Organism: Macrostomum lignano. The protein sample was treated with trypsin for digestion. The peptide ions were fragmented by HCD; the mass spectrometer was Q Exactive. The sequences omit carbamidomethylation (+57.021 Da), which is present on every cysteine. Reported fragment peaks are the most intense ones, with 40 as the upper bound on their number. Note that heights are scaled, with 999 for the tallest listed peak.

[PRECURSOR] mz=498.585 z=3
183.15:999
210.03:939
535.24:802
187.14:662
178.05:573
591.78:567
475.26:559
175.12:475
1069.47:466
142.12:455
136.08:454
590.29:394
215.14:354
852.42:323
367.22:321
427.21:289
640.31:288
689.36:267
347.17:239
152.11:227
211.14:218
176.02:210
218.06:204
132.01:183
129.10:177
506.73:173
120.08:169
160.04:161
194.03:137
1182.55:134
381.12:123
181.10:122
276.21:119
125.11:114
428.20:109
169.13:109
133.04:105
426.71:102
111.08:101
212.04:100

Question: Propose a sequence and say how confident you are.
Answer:
  LTPLGCYVDKGDR (0.99)

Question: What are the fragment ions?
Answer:
* 133.04 = C(cam) immonium
* 136.08 = Y immonium
* 175.12 = y1
* 183.15 = int. PL-CO
* 187.14 = a2
* 211.14 = int. PL
* 215.14 = b2
* 218.06 = int. GC
* 347.17 = y3
* 381.12 = int. GCY
* 426.71 = y7(2+)
* 427.21 = y11(3+)
* 428.20 = int. PLGC
* 475.26 = y4
* 506.73 = y8(2+)
* 535.24 = y9(2+)
* 590.29 = y5
* 591.78 = y10(2+)
* 640.31 = y11(2+)
* 689.36 = y6
* 852.42 = y7
* 1069.47 = y9
* 1182.55 = y10